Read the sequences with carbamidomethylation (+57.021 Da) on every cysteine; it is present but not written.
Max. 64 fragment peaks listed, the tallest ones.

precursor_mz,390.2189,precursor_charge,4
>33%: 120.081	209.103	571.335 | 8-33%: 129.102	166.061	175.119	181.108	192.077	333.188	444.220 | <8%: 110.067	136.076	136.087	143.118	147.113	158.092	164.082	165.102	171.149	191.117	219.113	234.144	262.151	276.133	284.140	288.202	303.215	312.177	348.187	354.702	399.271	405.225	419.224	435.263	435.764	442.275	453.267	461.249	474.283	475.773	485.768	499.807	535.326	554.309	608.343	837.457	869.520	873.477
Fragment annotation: 147.113 (y1) | 234.144 (y2) | 348.187 (y3) | 608.343 (y5) | 219.113 (b2) | 419.224 (b7++) | 129.102 (y1-H2O) | 191.117 (a2) | 120.081 (imm F)
Interpretation: AFQKQPHIFLNSK 90%
Elemental formula: C73H112N20O18
Bonds covered: 6 of 12
Protein match: Small ribosomal subunit protein uS17 N-terminal domain-containing protein (SMACR_02834, A0A8S8ZVD6)
Protein's organism: Sordaria macrospora
Observed mass: 1556.846 Da
Order taken from the database: A1-F2, Q3-H7, F9-L10

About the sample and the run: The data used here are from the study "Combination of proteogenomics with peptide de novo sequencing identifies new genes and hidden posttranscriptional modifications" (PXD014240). Sample origin: Sordaria macrospora. Recorded for this sample: strain: R19027 (wild type); genotype: wild type; genome: PRJNA391581; material: mycelium; time: 7 days; medium: BMM liquid medium; method: trypsin digestion, pH 8. Digestion enzyme: trypsin.